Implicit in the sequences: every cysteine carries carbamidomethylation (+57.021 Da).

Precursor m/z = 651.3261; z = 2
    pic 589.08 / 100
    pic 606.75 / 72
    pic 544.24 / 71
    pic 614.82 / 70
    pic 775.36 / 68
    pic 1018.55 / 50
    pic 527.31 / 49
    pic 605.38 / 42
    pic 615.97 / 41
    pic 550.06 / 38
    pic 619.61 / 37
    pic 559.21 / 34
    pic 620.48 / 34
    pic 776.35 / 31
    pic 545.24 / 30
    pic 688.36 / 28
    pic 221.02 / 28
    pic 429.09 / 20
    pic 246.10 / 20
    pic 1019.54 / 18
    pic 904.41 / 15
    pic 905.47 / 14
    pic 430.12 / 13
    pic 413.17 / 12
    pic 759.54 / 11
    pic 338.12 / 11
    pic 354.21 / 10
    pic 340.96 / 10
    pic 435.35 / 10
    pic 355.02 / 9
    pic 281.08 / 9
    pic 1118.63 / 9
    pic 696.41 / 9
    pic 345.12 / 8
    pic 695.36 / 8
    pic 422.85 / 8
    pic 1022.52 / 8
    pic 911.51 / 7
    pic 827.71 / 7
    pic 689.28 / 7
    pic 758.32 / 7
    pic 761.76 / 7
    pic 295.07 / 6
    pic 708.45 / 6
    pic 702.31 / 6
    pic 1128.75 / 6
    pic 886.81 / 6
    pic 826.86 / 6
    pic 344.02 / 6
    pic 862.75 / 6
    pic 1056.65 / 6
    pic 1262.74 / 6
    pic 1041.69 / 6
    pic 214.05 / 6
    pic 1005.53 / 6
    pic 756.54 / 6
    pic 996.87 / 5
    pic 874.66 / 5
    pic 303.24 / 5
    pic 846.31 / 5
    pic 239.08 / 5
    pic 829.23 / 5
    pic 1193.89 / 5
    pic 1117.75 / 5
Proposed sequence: ALVNESVNNDAR
Reliability: 99%
Elemental formula: C52H88N18O21; Error: +0.4 ppm; Share of listed intensity explained: 37%; Measured neutral mass: 1300.638 Da; Order not shown by the fragments: A1-L2, N8-D10, A11-R12
Peak annotations:
y2 246.10
y6²⁺ 345.12
b5 527.31
y10²⁺ 559.21
y5 589.08
y6 688.36
y6 13C 689.28
b7-H2O 695.36
b7-NH3 696.41
y7-NH3 758.32
y7 775.36
y7 13C 776.35
y8 904.41
y9 1018.55
y9 13C 1019.54

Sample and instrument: Organism of origin: Populus tremula x Populus alba. The sample: strain: INRA 717-1B4; material: leaf; extract: chitin bead affinity pull-down, SDS-PAGE gel slice in-gel tryptic digest. The protease used was trypsin. The mass spectrometer used for acquisition was LTQ Orbitrap Velos. Fragment tolerance: 0.5 m/z.